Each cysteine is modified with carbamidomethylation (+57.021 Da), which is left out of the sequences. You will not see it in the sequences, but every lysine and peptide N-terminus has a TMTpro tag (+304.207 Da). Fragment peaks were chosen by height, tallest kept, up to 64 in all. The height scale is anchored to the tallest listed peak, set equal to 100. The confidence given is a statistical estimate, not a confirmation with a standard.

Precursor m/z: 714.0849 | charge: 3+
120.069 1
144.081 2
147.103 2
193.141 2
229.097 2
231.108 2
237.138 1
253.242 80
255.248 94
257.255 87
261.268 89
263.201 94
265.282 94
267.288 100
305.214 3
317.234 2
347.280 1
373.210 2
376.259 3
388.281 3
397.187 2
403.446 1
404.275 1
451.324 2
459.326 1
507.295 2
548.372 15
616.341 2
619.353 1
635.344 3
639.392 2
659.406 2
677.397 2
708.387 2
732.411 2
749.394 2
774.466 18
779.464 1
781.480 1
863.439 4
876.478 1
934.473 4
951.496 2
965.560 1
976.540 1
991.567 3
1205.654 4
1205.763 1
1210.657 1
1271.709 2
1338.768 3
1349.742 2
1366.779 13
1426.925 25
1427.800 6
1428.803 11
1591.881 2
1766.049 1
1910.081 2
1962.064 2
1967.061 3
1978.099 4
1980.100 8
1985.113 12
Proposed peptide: AMQNNAKPEPK
Reliability: 0.90
Calculated monoisotopic mass: 2139.2292 Da
Precursor mass error: +1.7 ppm
Cleavages seen: 10 of 10
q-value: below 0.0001
Organism: Cricetulus griseus
Measured neutral mass: 2139.233 Da
Peaks accounted for:
mz,ion
305.214,cleaved tag
376.259,b1
451.324,y1
507.295,b2
548.372,y2
635.344,b3
659.406,y3-18
732.411,b8(2+)
749.394,b4
774.466,y4
863.439,b5
934.473,b6
1349.742,b7-17
1366.779,b7

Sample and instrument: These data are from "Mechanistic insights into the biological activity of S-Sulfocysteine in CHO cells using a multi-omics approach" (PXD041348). The sample originates from Cricetulus griseus. The sample: run type: fraction series; strain: CHO-K1 GS; material: cells; extract: tryptic peptides, high pH reversed-phase fraction; fraction: fraction 3. Digestion was done with trypsin. Instrument | timsTOF Pro.